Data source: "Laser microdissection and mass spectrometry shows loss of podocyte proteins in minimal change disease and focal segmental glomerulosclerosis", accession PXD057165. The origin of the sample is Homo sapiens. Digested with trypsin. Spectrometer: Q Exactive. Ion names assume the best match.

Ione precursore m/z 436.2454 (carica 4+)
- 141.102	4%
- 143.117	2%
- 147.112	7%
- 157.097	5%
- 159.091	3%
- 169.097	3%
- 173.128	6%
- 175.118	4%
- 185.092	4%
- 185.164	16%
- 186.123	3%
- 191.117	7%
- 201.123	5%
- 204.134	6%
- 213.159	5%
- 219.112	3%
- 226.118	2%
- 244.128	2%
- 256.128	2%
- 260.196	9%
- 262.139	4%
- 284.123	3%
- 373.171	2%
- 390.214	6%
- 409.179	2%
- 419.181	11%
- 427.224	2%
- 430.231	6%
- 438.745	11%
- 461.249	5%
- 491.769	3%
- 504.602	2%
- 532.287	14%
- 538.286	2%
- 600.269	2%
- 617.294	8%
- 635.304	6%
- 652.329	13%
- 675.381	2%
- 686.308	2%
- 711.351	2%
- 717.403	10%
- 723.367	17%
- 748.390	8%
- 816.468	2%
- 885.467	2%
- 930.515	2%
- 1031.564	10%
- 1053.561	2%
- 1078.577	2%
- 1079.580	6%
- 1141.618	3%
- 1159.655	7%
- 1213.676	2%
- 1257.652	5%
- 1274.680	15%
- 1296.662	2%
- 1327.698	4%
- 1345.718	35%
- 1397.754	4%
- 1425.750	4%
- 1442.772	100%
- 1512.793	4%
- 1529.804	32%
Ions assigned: y_13 at 1442.772 | y_12 at 1345.718 | y_14 at 1529.804 | a_2 at 185.164 | y_11 at 1274.680 | y_5 at 532.287 | y_9 at 1031.564 | y_6 at 717.403 | y_10 at 1159.655 | y_1 at 147.112 | internal LS-CO at 173.128 | y_2 at 204.134 | y_3 at 390.214 | internal SP-CO at 157.097 | b_2 at 213.159 | internal LS at 201.123 | y_4 at 461.249 | y_11-NH3 at 1257.652 | y_12-H2O at 1327.698 | internal SP at 185.092 | internal PA-CO at 141.102 | y_13-NH3 at 1425.750 | internal PA at 169.097 | imm(W) at 159.091 | internal PAD at 284.123 | y_2-H2O at 186.123 | y_7 at 816.468 | y_8 at 930.515 | internal DK at 244.128 | internal SPA at 256.128
Match: VLSPADKTNVK(cam)AAWGK
Confidence: 90%
PTMs: carbamidomethylation on K11
Monoisotopic mass: 1740.9523 Da
Backbone bonds with an ion: 14 of 15
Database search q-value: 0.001
Observed mass: 1740.952 Da
Order not shown by the fragments: V1-L2